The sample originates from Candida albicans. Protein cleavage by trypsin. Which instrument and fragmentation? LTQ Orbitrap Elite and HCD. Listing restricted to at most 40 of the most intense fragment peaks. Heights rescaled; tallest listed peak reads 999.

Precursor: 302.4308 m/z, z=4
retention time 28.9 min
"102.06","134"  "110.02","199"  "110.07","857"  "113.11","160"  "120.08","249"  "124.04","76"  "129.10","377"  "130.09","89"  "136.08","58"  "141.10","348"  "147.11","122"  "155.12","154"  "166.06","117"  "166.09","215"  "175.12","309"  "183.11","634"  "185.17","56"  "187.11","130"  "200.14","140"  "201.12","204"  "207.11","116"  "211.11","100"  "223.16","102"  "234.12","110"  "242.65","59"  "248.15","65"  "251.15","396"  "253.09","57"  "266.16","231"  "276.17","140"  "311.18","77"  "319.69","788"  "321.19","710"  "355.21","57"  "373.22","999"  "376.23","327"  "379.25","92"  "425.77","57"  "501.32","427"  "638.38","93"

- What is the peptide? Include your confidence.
  NIEVLHKPTR (confidence 99%)

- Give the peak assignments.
  373.22  y3+
110.07  immonium H
319.69  y5++
501.32  y4+
251.15  LH internal
376.23  y6++
175.12  y1+
266.16  HK internal
200.14  a2+
276.17  y2+
102.06  immonium E
187.11  y3++
223.16  LH-CO internal
211.11  b2-NH3+
638.38  y5+
379.25  LHK internal
311.18  b8+++
242.65  y4-NH3++
425.77  y7++
355.21  y3-H2O+

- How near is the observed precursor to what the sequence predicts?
  theoretical_mz=302.4293; error=+5.0 ppm.

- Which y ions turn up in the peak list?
  y1, y2, y3, y4, y5, y6 and y7.

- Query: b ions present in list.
  b8.